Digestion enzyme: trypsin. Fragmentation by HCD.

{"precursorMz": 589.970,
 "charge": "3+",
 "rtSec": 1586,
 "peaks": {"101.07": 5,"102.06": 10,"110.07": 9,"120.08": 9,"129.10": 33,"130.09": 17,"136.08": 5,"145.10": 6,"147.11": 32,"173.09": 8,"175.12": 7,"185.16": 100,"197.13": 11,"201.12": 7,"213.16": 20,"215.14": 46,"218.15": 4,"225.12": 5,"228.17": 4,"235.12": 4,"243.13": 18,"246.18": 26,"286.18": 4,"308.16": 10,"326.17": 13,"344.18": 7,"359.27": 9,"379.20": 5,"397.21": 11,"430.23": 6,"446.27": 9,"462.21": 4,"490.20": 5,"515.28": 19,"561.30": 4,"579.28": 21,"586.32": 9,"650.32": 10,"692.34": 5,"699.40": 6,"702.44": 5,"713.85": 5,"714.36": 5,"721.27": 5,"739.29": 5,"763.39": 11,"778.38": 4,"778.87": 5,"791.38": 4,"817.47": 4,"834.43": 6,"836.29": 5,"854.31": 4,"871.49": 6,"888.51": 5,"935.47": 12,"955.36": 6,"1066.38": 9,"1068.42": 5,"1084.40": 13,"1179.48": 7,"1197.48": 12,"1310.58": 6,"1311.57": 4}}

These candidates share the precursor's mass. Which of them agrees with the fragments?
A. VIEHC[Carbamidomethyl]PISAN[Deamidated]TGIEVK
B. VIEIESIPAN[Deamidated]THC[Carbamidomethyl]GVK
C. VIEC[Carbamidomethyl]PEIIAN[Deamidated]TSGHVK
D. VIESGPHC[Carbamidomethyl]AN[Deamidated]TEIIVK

Answer: D
b and y ions that find a matching peak: 5 for A, 5 for B, 5 for C and 9 for D.

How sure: 0.99
Annotated peaks: {"102.06": "Imm-E", "110.07": "Imm-H", "129.10": "y1-H2O+", "130.09": "y1-NH3+", "147.11": "y1+", "185.16": "a2+", "213.16": "b2+", "228.17": "y2-H2O+", "246.18": "y2+", "326.17": "int TEI-H2O", "344.18": "int TEI", "359.27": "y3+", "702.44": "y6+", "713.85": "y13++", "714.36": "y13++ 13C", "778.38": "y14++", "817.47": "y7+", "871.49": "y8-NH3+", "888.51": "y8+"}